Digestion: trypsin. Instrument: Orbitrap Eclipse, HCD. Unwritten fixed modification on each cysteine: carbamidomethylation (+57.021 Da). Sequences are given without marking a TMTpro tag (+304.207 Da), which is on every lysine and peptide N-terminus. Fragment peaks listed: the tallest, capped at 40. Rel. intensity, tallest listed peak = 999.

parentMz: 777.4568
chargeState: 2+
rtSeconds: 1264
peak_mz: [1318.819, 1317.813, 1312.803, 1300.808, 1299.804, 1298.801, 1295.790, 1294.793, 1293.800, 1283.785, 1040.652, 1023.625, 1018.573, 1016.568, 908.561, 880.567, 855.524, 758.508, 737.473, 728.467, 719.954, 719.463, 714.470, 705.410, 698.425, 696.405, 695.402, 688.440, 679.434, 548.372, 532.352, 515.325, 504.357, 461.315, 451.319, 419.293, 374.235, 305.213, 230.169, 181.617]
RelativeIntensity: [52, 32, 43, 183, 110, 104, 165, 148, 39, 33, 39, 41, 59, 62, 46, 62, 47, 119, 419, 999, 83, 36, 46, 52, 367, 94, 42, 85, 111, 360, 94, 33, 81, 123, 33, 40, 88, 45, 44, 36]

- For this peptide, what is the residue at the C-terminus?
  Lysine [K].

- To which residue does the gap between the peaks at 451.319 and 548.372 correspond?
  The match is proline (P): gap 97.053, residue mass 97.053.

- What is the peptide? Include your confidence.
  RAPS[Phospho]PLPK (0.99)

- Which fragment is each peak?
  728.467: prec-98^2 | 698.425: b4-98 | 548.372: y2 | 461.315: b1 | 758.508: y4 | 532.352: b2 | 504.357: a2 | 908.561: b6-98 | 305.213: cleaved tag | 451.319: y1 | 515.325: b2-17